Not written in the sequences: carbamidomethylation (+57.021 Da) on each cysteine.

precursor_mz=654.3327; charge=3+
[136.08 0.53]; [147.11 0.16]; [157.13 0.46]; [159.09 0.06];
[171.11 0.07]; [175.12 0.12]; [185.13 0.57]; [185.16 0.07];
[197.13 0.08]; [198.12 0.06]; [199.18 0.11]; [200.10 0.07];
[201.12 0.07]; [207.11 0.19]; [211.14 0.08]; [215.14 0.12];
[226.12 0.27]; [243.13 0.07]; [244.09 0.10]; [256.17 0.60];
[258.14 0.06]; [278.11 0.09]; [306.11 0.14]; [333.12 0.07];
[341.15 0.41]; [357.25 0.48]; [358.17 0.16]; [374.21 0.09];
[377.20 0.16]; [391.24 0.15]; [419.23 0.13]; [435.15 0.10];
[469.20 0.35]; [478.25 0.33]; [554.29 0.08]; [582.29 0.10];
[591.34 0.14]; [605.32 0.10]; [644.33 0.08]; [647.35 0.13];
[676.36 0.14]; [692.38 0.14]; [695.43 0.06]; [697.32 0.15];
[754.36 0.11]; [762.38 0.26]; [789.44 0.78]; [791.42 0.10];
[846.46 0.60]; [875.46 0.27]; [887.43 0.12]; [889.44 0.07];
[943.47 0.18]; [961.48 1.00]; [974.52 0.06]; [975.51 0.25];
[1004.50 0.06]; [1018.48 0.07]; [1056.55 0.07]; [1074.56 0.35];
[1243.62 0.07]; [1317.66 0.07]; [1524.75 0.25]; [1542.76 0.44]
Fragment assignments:
- y_1, 147.11
- y_3, 377.20
- y_4, 478.25
- y_5, 591.34
- y_6, 692.38
- y_7, 789.44
- y_8, 846.46
- y_9, 961.48
- y_10, 1074.56
- y_12, 1317.66
- y_14, 1542.76
- b_2, 185.13
- b_3, 256.17
- b_4, 419.23
- b_8, 887.43
- y_2-H2O, 258.14
- y_9-H2O, 943.47
- y_10-H2O, 1056.55
- y_14-H2O, 1524.75
- a_2, 157.13
- a_4, 391.24
- int TL-H2O, 197.13
- int PQ-CO, 198.12
- int TL, 215.14
- int PQ, 226.12
- int QD, 244.09
- int PQD, 341.15
- int PQDQ, 469.20
- int PQDQL, 582.29
- int PQDQLN[+0.9840], 697.32
- immonium Y, 136.08
Best match: ALAYPQDQLN[+0.9840]GPTLTTEK [very high, 99%]
Mods: deamidation on N10
Formula: C86H137N21O31
Explained intensity: 69%
Bonds covered: 13 of 17
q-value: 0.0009
Protein match: WSC domain-containing protein (SMACR_00130, A0A8S8ZNU3)
Position in protein: 158-175
Protein's organism: Sordaria macrospora
Observed mass: 1959.976 Da
Order taken from the database: A1-L2, P5-Q6, D7-Q8, T16-E17

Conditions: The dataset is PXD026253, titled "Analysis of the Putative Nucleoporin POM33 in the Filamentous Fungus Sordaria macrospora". The specimen is from Sordaria macrospora. Recorded for this sample: material: mycelium; medium: biomalt maize medium (BMM), liquid; time: 3 days growth; extract: anti-TagRFP-T pulldown, in-gel tryptic digest. Peptides were generated by digestion with trypsin. The instrument in this experiment was Q Exactive HF. Processing: isotope clusters collapsed and converted to charge 1; other peaks left as measured.